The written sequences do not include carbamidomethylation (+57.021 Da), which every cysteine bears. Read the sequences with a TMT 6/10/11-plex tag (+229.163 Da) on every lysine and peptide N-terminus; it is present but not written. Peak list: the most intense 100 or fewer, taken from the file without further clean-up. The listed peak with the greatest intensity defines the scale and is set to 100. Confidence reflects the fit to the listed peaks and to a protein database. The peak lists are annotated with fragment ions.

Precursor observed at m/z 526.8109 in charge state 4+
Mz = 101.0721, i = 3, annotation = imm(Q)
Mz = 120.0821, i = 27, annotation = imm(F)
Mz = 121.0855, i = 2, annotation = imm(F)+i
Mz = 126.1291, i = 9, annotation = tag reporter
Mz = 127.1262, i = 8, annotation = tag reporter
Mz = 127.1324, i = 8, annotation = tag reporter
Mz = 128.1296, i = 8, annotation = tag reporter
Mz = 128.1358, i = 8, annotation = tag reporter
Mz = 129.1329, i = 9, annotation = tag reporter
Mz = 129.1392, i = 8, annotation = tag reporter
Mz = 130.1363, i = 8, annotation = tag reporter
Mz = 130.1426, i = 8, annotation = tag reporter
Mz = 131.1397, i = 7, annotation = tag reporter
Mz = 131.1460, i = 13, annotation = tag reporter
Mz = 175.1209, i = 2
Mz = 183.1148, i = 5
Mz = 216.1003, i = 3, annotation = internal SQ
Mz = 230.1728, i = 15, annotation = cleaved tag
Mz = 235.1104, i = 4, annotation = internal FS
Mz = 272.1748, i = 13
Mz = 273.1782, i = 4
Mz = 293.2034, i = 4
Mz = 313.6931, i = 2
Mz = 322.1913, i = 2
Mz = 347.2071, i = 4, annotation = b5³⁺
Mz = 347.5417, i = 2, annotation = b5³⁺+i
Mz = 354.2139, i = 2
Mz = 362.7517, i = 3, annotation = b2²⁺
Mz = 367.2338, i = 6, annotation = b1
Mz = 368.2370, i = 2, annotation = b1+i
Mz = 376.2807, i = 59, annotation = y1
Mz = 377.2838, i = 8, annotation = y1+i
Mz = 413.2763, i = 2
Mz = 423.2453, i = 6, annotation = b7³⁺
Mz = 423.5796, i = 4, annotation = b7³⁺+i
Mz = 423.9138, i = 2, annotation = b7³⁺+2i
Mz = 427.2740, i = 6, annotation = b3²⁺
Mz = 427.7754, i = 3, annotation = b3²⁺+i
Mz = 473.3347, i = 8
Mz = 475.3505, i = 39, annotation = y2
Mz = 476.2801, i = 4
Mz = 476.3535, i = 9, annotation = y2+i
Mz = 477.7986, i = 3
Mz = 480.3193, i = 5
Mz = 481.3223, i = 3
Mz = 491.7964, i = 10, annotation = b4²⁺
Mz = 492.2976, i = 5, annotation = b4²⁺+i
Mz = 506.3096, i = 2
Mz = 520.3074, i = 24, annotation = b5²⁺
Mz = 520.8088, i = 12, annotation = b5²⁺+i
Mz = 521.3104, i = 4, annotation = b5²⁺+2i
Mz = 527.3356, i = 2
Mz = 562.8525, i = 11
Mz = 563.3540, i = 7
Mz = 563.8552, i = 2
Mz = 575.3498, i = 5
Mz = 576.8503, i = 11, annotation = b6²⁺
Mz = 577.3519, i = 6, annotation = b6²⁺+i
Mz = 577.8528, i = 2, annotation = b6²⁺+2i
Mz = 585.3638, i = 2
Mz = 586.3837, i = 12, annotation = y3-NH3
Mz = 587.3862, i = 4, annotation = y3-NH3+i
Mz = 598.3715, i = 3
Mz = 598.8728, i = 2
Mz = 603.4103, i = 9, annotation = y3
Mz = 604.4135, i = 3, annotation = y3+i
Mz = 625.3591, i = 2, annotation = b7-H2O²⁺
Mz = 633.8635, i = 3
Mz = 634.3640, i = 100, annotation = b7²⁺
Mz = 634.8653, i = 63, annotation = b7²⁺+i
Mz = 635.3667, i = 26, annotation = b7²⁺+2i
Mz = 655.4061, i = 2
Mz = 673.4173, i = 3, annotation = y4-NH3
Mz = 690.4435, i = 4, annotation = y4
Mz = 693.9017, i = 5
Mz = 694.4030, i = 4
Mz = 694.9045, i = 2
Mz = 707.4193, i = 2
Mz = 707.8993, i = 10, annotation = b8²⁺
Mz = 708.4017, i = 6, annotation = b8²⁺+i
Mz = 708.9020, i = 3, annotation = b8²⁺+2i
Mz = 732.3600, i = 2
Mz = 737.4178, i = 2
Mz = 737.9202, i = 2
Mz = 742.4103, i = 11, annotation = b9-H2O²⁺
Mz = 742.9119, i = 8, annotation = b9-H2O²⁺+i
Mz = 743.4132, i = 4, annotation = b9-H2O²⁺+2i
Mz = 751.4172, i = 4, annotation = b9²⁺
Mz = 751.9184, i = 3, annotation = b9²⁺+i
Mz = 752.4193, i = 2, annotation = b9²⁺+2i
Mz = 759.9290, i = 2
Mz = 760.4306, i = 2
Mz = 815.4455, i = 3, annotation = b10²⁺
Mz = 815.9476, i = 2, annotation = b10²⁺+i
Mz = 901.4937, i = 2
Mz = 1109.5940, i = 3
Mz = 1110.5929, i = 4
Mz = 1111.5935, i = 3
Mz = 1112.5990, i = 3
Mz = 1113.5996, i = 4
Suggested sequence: HKEEGLDFSQVK
Conf.: 0.99
Calculated mass: 2103.1933 Da; Precursor error: +10.1 ppm; Bonds covered: 11 of 11; Protein match: Glucosamine-6-phosphate deaminase (Dhaf_1549, B8FP74); Position in protein: 51-62; Taxon: Desulfitobacterium hafniense; Neutral mass: 2103.214 Da; Order not shown by the fragments: none

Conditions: Derived from Desulfitobacterium hafniense DCB-2. Conditions of this sample: strain: DCB-2; material: cells; extract: OFF-Gel peptide fraction; fraction: 05. Proteolysis was carried out with trypsin. Instrument used: Orbitrap Fusion Lumos. Fragmentation used: HCD.